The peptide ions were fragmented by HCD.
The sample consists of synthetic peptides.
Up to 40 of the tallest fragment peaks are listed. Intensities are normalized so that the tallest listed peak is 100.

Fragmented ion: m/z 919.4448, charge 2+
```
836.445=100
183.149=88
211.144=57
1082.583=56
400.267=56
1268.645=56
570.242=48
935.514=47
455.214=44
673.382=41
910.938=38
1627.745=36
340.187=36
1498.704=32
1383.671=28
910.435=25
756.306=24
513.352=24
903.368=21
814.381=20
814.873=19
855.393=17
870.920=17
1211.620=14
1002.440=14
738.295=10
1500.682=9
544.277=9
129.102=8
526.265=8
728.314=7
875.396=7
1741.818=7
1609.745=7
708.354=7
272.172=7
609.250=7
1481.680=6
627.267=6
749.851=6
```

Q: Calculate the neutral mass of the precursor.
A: Mass (neutral) 1836.875 Da, computed as (m/z − 1.00728) × 2.

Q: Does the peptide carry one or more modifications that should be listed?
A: Yes, list carbamidomethylation on C11.

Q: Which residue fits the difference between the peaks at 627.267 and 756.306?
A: The step is 129.039; glutamate (E) has residue mass 129.043 and matches it.

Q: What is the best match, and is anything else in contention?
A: PLEDDGEFVYC[Carbamidomethyl]LPRK, 99%

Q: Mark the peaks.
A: y1-H2O = 129.102 | a2 = 183.149 | b2 = 211.144 | b3 = 340.187 | y3 = 400.267 | b4 = 455.214 | y4 = 513.352 | b5 = 570.242 | b6-H2O = 609.250 | b6 = 627.267 | y5 = 673.382 | a7 = 728.314 | b7-H2O = 738.295 | y12 2+ = 749.851 | b7 = 756.306 | y13 2+ = 814.381 | y6 = 836.445 | y14 2+ = 870.920 | b8 = 903.368 | prec-H2O 2+ = 910.435 | prec-NH3 2+ = 910.938 | y7 = 935.514 | b9 = 1002.440 | y8 = 1082.583 | y9 = 1211.620 | y10 = 1268.645 | y11 = 1383.671 | y12-NH3 = 1481.680 | y12 = 1498.704 | y13-H2O = 1609.745 | y13 = 1627.745